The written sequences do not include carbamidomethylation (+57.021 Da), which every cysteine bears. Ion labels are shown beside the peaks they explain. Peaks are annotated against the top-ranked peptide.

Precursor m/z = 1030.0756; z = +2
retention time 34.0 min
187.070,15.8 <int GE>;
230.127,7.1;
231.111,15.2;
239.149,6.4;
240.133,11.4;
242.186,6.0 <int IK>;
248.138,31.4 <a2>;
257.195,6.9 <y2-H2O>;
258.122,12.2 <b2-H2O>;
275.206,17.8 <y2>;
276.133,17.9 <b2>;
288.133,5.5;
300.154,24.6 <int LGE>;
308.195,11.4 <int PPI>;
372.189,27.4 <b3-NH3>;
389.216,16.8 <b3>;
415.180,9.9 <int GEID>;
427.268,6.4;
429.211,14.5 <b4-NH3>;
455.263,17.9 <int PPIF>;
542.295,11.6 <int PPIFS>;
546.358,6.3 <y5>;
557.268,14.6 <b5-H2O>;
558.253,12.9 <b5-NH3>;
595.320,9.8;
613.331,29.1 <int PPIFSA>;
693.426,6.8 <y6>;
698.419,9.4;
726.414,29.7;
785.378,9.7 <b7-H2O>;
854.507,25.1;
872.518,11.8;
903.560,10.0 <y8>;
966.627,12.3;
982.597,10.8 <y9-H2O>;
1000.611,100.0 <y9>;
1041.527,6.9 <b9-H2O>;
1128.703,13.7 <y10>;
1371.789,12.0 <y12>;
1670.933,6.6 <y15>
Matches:
- QFLGEIDQKPPIFSAIKK | secure, 99%
Modified residues: none
Molecular formula: C97H155N23O26
Theoretical neutral mass: 2058.1514 Da
Matched intensity: 76%
Bond coverage: 9 of 17
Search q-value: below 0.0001
Protein match: tRNA pseudouridine synthase B (truB, Q9RB36)
Location: 119-136

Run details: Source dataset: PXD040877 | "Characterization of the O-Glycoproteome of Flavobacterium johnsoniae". Species sampled: Flavobacterium johnsoniae UW101. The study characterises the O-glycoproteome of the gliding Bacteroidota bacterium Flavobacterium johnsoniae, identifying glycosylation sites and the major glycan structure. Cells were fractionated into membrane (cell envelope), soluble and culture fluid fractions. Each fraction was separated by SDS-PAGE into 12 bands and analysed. The sample: strain: UW101; material: soluble fraction; extract: SDS-PAGE gel bands, trypsin digest. Digestion of the proteins employed trypsin. The spectra were recorded on Orbitrap Fusion Lumos.